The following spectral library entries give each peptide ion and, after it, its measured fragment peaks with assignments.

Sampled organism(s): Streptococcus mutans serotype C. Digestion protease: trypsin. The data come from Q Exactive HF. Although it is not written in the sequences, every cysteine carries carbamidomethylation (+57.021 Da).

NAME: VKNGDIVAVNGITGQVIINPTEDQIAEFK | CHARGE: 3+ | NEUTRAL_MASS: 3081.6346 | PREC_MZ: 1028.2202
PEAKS
216.122  315;
285.155  147 internal AVN;
287.099  64 internal NGD;
287.135  182 internal TGQ;
294.182  131 y2;
386.204  135 internal NGIT;
446.242  188;
494.260  193 y4;
499.252  58;
514.260  64 b5;
515.316  63;
556.306  60;
627.340  206 b6;
670.353  161;
726.408  175 b7;
735.400  146 y6;
783.431  154 b16^2;
797.443  192 b8;
850.429  141 y7;
884.397  66;
886.385  78;
896.529  230 b9;
957.416  137;
979.471  138 y8;
1010.559  81 b10;
1067.586  77 b11;
1080.517  81 y9;
1081.544  60;
1142.499  60;
1159.550  57 y10-H2O;
1177.568  999 y10;
1180.653  191 b12;
1181.677  62;
1291.621  739 y11;
1338.677  56;
1404.689  473 y12;
1466.795  124 b15;
1517.783  297 y13;
1518.756  215;
1565.846  57 b16
END
Confidence in the match: 99%